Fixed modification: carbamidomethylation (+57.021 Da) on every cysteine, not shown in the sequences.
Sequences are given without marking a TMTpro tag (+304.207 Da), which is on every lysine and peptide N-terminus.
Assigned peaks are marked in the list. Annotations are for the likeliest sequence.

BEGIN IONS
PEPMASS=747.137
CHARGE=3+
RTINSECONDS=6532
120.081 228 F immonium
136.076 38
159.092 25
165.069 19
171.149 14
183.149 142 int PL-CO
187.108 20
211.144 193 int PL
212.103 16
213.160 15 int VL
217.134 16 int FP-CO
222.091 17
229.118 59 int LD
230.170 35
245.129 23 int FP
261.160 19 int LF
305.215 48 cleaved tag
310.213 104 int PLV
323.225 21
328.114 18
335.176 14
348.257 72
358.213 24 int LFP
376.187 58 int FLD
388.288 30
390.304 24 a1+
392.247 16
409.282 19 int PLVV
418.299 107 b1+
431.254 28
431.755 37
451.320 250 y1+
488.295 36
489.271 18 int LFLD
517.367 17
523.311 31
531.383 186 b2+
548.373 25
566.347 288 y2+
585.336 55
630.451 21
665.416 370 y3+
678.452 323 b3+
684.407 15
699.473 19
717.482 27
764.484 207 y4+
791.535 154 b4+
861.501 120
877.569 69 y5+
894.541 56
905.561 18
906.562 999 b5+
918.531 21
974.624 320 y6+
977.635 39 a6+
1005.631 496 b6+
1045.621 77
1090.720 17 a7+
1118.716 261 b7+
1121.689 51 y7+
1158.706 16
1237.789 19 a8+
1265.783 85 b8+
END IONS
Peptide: ILFLDVLFPLVVDK - 0.99
Mods: only the fixed ones; Elemental formula: C98[13C]14H181N17[15N]4O25; Order not fixed by the main ion series: none

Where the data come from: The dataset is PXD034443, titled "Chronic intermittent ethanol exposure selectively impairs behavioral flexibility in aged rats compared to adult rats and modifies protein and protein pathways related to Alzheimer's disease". The sample analysed here came from Rattus norvegicus. Digestion: trypsin. MS used: Q Exactive HF.